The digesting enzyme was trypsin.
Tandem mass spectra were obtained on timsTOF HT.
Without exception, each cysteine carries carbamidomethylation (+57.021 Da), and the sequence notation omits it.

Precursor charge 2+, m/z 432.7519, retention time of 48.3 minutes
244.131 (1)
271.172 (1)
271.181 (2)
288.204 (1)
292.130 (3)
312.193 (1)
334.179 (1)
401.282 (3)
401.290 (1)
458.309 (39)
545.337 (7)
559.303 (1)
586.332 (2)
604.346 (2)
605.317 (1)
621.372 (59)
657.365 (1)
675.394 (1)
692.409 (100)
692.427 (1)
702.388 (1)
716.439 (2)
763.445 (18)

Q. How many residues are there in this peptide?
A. 8 residues.

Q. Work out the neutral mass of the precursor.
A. The m/z less the proton mass (1.00728), all multiplied by 2, is 863.489 Da.

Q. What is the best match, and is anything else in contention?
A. TAAYGLIR [very strong]

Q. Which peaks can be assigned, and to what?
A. 244.131 b3 | 271.172 y2-NH3 | 288.204 y2 | 292.130 internal AYG | 334.179 internal YGL | 401.290 y3 | 458.309 y4 | 604.346 y5-NH3 | 621.372 y5 | 692.409 y6 | 763.445 y7

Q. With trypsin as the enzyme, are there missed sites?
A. Zero.

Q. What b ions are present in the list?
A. b3.